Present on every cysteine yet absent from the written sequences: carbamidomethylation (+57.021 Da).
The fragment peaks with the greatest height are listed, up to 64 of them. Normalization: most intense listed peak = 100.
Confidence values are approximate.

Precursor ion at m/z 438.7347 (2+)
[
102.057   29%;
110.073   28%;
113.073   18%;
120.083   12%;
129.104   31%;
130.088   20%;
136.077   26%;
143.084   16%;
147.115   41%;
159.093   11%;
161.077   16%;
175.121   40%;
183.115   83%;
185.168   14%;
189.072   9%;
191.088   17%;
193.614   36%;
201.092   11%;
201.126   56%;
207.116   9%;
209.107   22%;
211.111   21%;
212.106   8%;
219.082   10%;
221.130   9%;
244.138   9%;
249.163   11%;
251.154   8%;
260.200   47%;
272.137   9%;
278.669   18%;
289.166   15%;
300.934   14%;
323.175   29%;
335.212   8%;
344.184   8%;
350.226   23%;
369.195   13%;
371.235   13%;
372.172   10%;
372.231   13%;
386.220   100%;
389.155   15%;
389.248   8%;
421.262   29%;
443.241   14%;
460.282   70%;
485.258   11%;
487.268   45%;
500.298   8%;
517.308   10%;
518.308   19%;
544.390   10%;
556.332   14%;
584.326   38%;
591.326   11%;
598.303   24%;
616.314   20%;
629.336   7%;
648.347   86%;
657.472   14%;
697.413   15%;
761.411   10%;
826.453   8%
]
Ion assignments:
y(1) 147.115
y(2) 260.200
y(3) 389.248
y(4) 460.282
y(5) 591.326
y(6) 648.347
y(1)-H2O 129.104
y(1)-NH3 130.088
y(3)-H2O 371.235
b(2)-H2O 211.111
a(1) 102.057
a(2) 201.126
int(GMAE) 389.155
Best match: EVGMAEIK
Chance of being right: 0.98
Close rivals: nothing close
Monoisotopic mass: 875.4423 Da
Intensity explained: 31%
Cleavages seen: 6 of 7
Protein: U32 family peptidase (RAK27_03605, A0AAW9JZH7)
Location: 147-154
Precursor neutral mass: 875.455 Da
Order taken from the database: E1-V2
Probable co-eluting peptide: VLHAYIETPNR (3+, m/z 438.25): y(1) 175.121, y(2) 289.166, b(3) 350.226, y(3) 386.220, b(4) 421.262, y(4) 487.268, b(5) 584.326, y(5) 616.314, b(6) 697.413, b(7) 826.453

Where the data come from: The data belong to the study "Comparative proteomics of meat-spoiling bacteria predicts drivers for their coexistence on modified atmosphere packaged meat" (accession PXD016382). Experimental condition: material: bacterial cells; medium: meat simulation medium; time: exponential growth phase. Proteins were proteolysed with trypsin. Instrument used: Q Exactive HF-X. Fragmentation used: HCD.